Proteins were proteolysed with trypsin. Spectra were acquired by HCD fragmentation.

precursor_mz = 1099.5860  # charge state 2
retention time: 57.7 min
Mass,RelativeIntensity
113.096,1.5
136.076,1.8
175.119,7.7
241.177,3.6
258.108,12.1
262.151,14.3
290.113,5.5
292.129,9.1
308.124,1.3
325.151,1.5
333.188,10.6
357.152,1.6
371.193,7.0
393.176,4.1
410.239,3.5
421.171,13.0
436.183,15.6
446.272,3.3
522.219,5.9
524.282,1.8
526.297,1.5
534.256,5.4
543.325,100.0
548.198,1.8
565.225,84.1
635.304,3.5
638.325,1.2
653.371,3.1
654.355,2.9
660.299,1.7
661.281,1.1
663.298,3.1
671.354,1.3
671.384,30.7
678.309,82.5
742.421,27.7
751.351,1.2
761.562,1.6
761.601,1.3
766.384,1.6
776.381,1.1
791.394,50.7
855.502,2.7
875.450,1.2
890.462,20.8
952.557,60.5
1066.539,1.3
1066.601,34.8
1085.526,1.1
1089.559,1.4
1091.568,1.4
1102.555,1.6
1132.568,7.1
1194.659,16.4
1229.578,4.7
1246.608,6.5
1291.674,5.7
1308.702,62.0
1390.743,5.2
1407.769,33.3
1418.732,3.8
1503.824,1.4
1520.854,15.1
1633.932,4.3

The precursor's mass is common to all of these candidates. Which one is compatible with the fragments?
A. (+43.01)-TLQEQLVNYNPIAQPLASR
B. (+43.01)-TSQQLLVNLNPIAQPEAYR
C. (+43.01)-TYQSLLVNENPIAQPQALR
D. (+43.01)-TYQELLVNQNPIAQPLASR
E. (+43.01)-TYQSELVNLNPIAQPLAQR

Option D, (+43.01)-TYQELLVNQNPIAQPLASR.

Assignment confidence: 0.99
Labelled peaks: 175.119 (y1), 262.151 (y2), 333.188 (y3), 446.272 (y4), 543.325 (y5), 671.384 (y6), 742.421 (y7), 855.502 (y8), 952.557 (y9), 1066.601 (y10), 1194.659 (y11), 1308.702 (y12), 1407.769 (y13), 1520.854 (y14), 1633.932 (y15), 308.124 (b2), 436.183 (b3), 565.225 (b4), 678.309 (b5), 791.394 (b6), 890.462 (b7), 1132.568 (b9), 1246.608 (b10), 526.297 (y5-NH3), 653.371 (y6-H2O), 654.355 (y6-NH3), 1291.674 (y12-NH3), 1390.743 (y13-NH3), 1503.824 (y14-NH3), 290.113 (b2-H2O), 548.198 (b4-NH3), 660.299 (b5-H2O), 661.281 (b5-NH3), 1229.578 (b10-NH3), 258.108 (internal QE), 292.129 (internal YQ), 357.152 (internal NQN), 371.193 (internal QEL), 410.239 (internal PIAQ), 421.171 (internal YQE), 534.256 (internal YQEL), 136.076 (imm(Y))